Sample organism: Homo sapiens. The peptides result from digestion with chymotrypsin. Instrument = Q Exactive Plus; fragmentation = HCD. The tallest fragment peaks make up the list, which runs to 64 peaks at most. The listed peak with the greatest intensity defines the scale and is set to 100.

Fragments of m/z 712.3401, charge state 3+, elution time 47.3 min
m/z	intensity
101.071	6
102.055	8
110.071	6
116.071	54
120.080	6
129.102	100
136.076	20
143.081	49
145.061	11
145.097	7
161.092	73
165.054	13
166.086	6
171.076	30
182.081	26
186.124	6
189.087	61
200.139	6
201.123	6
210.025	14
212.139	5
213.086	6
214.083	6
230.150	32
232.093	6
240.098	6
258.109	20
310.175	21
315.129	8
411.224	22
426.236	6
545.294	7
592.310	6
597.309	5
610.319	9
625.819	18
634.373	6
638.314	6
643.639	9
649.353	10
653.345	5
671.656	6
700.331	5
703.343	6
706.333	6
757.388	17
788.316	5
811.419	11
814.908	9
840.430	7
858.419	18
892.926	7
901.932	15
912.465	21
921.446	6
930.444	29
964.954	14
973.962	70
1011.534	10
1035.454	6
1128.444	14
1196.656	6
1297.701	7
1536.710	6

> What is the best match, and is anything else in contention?
STSGSSN(deam)TDTGKVTGTLETKY
Confidence: 98%

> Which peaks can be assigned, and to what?
102.055 is imm. E, 136.076 is imm. Y, 145.061 is internal SG, 161.092 is a2+, 171.076 is b2-H2O+, 182.081 is y1+, 186.124 is internal GK, 189.087 is b2+, 201.123 is internal VT, 212.139 is internal TK-H2O, 214.083 is internal SGS-H2O, 230.150 is internal TK, 232.093 is internal SGS, 258.109 is b3-H2O+, 310.175 is y2+, 315.129 is b4-H2O+, 411.224 is y3+, 649.353 is y12++, 653.345 is y5+, 706.333 is prec-H2O+++, 757.388 is y14++, 811.419 is y7+, 814.908 is y15++, 858.419 is y16++, 892.926 is y17-H2O++, 901.932 is y17++, 912.465 is y8+, 921.446 is y18-H2O++, 930.444 is y18++, 964.954 is y19-H2O++, 973.962 is y19++, 1011.534 is y9+, 1196.656 is y11+, 1297.701 is y12+

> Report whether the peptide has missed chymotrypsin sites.
The count is 1, after L17.

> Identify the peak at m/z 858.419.
m/z 858.419 is labelled y16++, which refers to the last 16 residues (SNTDTGKVTGTLETKY), charge 2+.

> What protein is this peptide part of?
Non-selective voltage-gated ion channel VDAC2 (VDAC2, P45880), residues 53 to 73.